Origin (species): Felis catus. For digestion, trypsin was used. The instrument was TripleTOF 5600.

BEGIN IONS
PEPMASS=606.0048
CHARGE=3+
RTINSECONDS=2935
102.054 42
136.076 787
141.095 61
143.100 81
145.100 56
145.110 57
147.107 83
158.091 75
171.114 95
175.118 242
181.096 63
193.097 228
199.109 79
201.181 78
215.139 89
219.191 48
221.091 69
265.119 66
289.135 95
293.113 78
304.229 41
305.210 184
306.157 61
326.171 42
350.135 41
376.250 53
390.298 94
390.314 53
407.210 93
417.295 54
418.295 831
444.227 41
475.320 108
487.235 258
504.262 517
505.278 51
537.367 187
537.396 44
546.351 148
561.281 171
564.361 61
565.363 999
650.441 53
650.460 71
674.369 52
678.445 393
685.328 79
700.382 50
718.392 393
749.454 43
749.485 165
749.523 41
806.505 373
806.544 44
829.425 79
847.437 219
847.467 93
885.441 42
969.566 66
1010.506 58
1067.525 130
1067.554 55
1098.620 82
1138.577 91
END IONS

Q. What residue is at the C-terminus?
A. The residue is arginine (R).

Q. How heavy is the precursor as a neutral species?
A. Multiplying (m/z − 1.00728) by 3 gives a neutral mass of 1814.993 Da.

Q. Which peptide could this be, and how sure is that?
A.
* [iTRAQ8plex]-LFLAGYELTPTMR (prob. 0.99)

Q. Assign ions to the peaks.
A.
  565.363 b2
  418.295 b1
  136.076 imm. Y
  504.262 y4
  678.445 b3
  718.392 y6
  806.505 b5
  487.235 y4-NH3
  175.118 y1
  193.097 int(GY-CO)
  847.437 y7
  537.367 a2
  305.210 whole tag
  749.485 b4
  1067.525 y9
  289.135 y2-NH3
  171.114 int(TP-CO)
  390.298 a1
  407.210 y3
  1138.577 y10
  215.139 int(LT)
  1098.620 b7
  199.109 int(TP)
  829.425 y7-H2O
  293.113 int(YE)
  158.091 y1-NH3
  650.460 a3
  221.091 int(GY)
  969.566 b6
  265.119 int(YE-CO)
  181.096 int(TP-H2O)
  306.157 y2
  1010.506 y8
  700.382 y6-H2O
  102.054 imm. E
  350.135 int(GYE)

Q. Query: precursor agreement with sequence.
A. Calculation gives m/z 606.0042, hence an error of +1.0 ppm.

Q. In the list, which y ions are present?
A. y1, y2, y3, y4, y6, y7, y8, y9 and y10.

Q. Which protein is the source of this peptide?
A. VPS26, retromer complex component B (VPS26B, A0ABI7XB59), residues 248 to 260.